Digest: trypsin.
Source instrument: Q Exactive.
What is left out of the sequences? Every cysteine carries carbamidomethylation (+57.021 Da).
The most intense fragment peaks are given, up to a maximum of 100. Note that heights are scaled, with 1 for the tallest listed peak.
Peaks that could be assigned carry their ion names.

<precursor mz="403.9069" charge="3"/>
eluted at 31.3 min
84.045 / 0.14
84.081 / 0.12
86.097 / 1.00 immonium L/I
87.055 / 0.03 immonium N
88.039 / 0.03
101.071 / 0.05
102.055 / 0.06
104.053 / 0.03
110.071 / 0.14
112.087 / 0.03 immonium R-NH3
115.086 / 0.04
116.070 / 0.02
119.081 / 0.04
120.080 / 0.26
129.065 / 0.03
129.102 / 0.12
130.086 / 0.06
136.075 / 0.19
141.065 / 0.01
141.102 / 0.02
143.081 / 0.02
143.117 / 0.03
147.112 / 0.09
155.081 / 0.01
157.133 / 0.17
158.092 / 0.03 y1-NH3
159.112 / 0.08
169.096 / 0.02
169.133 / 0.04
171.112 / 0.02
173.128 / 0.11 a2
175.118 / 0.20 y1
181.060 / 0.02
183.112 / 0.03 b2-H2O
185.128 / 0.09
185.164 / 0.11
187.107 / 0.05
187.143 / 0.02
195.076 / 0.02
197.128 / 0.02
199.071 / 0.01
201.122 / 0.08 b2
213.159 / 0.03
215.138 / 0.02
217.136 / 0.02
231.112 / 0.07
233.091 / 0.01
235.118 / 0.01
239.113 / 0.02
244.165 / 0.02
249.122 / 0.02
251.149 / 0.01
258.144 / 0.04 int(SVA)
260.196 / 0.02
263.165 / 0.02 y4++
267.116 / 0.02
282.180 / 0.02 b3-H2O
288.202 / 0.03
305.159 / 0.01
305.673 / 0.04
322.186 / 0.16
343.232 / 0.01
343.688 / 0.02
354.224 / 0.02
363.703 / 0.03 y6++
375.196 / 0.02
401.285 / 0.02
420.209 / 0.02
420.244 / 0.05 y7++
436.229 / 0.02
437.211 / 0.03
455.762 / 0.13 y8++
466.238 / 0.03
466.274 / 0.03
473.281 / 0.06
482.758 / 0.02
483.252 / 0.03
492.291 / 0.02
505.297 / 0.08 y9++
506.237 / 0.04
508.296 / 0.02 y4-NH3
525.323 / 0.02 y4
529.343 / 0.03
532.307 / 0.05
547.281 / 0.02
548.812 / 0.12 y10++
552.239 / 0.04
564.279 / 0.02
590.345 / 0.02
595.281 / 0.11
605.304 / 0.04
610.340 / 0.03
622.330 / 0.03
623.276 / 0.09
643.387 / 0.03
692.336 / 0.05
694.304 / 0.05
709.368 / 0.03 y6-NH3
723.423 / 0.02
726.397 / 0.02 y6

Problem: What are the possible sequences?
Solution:
1. ISVAISNPPRR	99%

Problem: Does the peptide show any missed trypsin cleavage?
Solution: Yes, 1: after R10.

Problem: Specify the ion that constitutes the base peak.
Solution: The annotation at m/z 86.097 is immonium L/I, which stands for the immonium ion of leucine or isoleucine.

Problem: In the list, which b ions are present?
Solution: b2.